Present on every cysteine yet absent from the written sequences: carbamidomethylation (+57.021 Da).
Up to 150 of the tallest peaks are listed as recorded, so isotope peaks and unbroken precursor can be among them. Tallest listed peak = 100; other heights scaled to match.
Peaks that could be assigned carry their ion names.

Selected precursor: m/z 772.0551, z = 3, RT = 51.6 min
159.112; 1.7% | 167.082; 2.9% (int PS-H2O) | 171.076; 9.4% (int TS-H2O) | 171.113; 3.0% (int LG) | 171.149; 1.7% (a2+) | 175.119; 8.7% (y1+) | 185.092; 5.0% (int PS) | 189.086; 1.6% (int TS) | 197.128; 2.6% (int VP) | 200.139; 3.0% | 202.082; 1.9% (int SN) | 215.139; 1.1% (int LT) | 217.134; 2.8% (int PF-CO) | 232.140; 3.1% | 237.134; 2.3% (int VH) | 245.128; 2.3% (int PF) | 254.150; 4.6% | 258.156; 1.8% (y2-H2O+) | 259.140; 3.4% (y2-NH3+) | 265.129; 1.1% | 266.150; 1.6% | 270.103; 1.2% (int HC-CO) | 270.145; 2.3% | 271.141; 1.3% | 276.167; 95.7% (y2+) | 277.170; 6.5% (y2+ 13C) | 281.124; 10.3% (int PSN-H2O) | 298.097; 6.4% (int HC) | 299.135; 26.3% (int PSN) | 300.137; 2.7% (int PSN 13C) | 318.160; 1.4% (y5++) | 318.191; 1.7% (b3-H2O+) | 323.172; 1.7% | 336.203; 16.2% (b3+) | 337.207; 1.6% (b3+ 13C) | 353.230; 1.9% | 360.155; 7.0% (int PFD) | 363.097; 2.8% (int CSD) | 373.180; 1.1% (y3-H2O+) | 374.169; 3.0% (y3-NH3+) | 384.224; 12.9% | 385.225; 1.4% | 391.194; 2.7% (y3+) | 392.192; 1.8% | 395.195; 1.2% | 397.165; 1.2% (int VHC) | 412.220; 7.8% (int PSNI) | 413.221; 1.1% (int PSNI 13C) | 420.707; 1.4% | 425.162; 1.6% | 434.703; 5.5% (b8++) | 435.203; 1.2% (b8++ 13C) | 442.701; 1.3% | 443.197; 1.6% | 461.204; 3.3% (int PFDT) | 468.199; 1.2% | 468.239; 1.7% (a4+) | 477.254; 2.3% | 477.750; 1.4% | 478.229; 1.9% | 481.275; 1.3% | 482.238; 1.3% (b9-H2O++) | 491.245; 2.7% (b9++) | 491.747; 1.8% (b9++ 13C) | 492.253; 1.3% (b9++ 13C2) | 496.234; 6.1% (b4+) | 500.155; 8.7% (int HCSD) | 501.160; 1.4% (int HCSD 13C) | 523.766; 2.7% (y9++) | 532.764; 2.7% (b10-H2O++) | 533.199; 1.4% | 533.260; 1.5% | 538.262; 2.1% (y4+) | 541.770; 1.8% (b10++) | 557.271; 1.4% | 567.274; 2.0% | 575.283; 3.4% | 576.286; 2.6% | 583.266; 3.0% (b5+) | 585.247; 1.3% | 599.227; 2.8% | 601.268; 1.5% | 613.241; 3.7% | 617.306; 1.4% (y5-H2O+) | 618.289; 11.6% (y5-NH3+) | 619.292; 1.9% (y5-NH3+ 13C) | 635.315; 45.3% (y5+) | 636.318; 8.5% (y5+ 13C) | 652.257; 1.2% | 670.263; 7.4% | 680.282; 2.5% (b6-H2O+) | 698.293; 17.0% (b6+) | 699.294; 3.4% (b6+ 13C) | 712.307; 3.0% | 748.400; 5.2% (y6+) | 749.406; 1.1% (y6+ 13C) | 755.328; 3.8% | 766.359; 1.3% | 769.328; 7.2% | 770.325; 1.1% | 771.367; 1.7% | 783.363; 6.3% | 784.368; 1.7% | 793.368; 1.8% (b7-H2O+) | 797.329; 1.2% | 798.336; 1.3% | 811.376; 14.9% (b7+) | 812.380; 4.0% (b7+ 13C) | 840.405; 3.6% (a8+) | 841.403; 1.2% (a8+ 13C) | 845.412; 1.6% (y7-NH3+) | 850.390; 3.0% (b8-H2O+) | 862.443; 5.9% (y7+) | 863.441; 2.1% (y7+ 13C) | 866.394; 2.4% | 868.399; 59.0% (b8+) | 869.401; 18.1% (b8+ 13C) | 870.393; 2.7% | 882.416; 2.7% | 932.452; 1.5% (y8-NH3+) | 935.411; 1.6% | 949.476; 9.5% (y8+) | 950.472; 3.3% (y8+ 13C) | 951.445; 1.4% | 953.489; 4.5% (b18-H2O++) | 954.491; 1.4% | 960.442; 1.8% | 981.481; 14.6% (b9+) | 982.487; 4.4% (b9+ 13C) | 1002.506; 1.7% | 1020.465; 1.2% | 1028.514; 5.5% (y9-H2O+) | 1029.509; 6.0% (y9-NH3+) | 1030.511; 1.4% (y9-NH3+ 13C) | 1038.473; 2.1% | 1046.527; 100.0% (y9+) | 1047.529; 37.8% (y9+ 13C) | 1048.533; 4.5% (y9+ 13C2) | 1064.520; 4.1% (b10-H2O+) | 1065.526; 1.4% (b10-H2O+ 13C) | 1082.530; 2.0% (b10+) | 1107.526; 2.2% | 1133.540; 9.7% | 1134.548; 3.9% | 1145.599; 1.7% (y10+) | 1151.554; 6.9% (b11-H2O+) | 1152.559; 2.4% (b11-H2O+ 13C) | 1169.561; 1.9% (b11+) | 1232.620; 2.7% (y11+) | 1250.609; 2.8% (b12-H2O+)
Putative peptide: VVHCSDLGLTSVPSNIPFDTR [99%]
Elemental formula: C100H160N28O33S | Calculated monoisotopic mass: 2313.1423 Da | Precursor mass error: +0.5 ppm | Share of listed intensity explained: 83% | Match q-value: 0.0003 | Source protein: Asporin (Aspn, A0A1W2Q6A1) | Residues: 90-110 | Precursor neutral mass: 2313.143 Da | Order not shown by the fragments: V1-H3

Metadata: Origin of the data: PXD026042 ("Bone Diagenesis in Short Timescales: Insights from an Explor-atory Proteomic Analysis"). The biological source of the sample is Rattus rattus. The sample: material: limb bone; extract: acid-insoluble guanidine hydrochloride extract. Cleaved with trypsin. Recorded on Q Exactive HF.